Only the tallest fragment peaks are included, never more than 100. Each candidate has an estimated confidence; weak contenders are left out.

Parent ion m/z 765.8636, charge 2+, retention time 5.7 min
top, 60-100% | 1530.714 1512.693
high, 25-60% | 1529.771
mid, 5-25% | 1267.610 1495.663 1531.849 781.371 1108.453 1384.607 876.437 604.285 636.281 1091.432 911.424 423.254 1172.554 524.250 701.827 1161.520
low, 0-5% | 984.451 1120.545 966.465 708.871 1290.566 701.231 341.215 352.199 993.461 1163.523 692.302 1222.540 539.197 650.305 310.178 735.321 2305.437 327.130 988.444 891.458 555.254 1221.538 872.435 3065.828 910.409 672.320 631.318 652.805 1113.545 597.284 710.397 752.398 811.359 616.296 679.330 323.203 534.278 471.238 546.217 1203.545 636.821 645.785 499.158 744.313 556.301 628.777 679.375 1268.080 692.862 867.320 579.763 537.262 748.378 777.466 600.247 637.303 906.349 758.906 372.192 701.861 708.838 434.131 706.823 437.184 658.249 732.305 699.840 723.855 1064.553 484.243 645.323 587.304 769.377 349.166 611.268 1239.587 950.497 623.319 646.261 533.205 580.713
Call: QLQNHENEDIYK
Conf.: 99%
PTMs: none; Cleavages seen: 8 of 11; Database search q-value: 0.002; Protein's organism: Mus musculus; Observed mass: 1529.713 Da; Stretches of unproven order: L2-Q3, N7-D9
Ions assigned:
1530.714,parent+
781.371,y6+
1108.453,b9+
1384.607,b11+
604.285,b5-NH3+
636.281,y10-H2O++
1091.432,b9-NH3+
423.254,y3+
524.250,y8++
701.827,y11++
1161.520,y9+
352.199,b3-H2O+
1222.540,b10+ iso1
650.305,y5-NH3+
310.178,y2+
1221.538,b10+
910.409,y7+
546.217,b9-NH3++
1203.545,b10-H2O+
484.243,b4+
611.268,b10++

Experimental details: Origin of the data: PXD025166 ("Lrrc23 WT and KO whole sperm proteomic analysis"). The analysed material came from Mus musculus. Sample details: material: sperm; genotype: Lrrc23 knockout; extract: urea lysate, trypsin digest. Digestion enzyme: trypsin. Mass spectrometer used: timsTOF Pro.